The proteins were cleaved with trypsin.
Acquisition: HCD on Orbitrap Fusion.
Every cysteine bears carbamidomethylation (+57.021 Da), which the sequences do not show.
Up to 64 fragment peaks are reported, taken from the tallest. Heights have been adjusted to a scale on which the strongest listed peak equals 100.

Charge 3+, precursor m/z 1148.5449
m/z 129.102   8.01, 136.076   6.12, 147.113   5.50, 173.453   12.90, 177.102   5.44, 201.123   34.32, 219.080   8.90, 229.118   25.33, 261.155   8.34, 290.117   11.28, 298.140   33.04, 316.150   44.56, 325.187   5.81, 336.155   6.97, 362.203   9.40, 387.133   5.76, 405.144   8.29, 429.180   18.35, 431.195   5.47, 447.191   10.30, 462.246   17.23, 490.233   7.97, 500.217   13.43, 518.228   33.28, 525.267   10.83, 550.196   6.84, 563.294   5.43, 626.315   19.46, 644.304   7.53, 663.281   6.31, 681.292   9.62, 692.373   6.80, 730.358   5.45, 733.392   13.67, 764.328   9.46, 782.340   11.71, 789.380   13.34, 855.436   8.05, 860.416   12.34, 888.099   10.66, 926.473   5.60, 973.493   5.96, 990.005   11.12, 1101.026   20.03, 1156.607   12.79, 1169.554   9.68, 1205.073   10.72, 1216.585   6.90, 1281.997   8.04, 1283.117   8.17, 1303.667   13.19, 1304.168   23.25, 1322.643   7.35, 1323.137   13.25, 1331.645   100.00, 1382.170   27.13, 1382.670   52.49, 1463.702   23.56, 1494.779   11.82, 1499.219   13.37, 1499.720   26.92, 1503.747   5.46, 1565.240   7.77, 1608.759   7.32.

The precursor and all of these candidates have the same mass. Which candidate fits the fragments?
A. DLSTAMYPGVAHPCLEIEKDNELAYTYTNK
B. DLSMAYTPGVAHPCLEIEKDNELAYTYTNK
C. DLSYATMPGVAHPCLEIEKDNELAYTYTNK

Answer: B
Count of matched b and y ions: 18 for A, 24 for B and 18 for C.

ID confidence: 0.99
Identified fragments:
1331.645 → y23++
1382.670 → y24++ M+1
316.150 → b3+
201.123 → a2+
518.228 → b5+
298.140 → b3-H2O+
1382.170 → y24++
1499.720 → y26++ M+1
229.118 → b2+
1463.702 → y25++
1101.026 → y18++
626.315 → y5+
429.180 → b4-H2O+
462.246 → internal PGVAH
500.217 → b5-H2O+
1499.219 → y26++
789.380 → y6+
1323.137 → y23-NH3++
860.416 → y7+
782.340 → b7+
290.117 → internal SMA
525.267 → y4+
1205.073 → y20++
447.191 → b4+
1169.554 → y19++
681.292 → b6+
764.328 → b7-H2O+
362.203 → y3+
219.080 → internal SM
261.155 → y2+
1283.117 → y22++
129.102 → y1-H2O+
490.233 → a5+
336.155 → internal AYT
1216.585 → y10+
663.281 → b6-H2O+
136.076 → imm(Y)
973.493 → y8+
325.187 → internal PGVA
147.113 → y1+
730.358 → y12++